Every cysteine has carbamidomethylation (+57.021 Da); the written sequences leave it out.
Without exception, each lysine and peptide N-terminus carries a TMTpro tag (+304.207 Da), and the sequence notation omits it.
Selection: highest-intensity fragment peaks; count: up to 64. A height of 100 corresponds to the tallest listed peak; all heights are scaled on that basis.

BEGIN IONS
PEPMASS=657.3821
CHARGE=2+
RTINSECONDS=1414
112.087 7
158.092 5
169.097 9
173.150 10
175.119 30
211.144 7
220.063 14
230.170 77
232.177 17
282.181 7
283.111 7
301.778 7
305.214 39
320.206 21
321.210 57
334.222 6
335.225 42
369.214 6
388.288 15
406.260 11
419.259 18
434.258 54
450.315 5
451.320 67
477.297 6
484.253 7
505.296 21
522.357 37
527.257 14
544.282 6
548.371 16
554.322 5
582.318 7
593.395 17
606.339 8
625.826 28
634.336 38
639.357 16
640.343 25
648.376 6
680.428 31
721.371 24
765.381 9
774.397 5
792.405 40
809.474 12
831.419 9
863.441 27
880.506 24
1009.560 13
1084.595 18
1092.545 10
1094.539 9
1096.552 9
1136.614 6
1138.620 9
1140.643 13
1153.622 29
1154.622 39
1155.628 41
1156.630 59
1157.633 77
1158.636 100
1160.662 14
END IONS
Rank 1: EAESAAK, probability 99%
Monoisotopic mass: 1312.7484 Da
Share of listed intensity explained: 33%
Observed mass: 1312.750 Da
Assignments: 305.214 -> cleaved tag; 406.260 -> a1; 434.258 -> b1; 451.320 -> y1; 477.297 -> a2; 505.296 -> b2; 522.357 -> y2; 593.395 -> y3; 606.339 -> a3; 634.336 -> b3; 648.376 -> prec-H2O 2+; 680.428 -> y4; 721.371 -> b4; 774.397 -> b5-H2O; 792.405 -> b5; 809.474 -> y5; 863.441 -> b6; 880.506 -> y6

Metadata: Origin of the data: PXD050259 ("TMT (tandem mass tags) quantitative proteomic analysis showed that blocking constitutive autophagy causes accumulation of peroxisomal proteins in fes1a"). The sample was prepared from Arabidopsis thaliana. Nine-day-old seedlings were lysed in SDT buffer, digested with trypsin by FASP, and 100 µg peptides per sample were TMT-labelled. The pooled peptides were fractionated and analysed by LC-MS/MS on a Q Exactive HF. The sample: material: seedlings; medium: MS solid medium. The enzyme used for digestion was trypsin. For these measurements the instrument was Q Exactive HF and fragmentation was done by HCD.